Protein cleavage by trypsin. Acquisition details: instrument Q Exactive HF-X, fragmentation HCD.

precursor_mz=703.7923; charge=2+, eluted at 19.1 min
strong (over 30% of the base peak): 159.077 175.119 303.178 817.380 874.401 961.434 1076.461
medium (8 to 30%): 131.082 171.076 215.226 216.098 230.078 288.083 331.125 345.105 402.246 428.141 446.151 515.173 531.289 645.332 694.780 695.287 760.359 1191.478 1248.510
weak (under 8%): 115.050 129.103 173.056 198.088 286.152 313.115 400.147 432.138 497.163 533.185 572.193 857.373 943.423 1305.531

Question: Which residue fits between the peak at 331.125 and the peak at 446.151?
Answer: The gap amounts to 115.026; the matching residue is aspartate (D) at residue mass 115.027.

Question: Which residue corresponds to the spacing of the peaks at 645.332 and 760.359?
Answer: The spacing of 115.027 matches aspartate (D), whose residue mass is 115.027.

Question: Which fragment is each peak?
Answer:
175.119: y1
303.178: y2
402.246: y3
531.289: y4
645.332: y5
760.359: y6
817.380: y7
874.401: y8
961.434: y9
1076.461: y10
1191.478: y11
1248.510: y12
1305.531: y13
159.077: b2
216.098: b3
331.125: b4
446.151: b5
533.185: b6
286.152: y2-NH3
857.373: y8-NH3
943.423: y9-H2O
198.088: b3-H2O
313.115: b4-H2O
428.141: b5-H2O
515.173: b6-H2O
572.193: b7-H2O
131.082: a2
115.050: GG internal
173.056: GD internal
230.078: DN internal
288.083: GDD internal
345.105: GGDD internal

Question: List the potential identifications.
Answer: TGGDDSGGDNEVQR 99%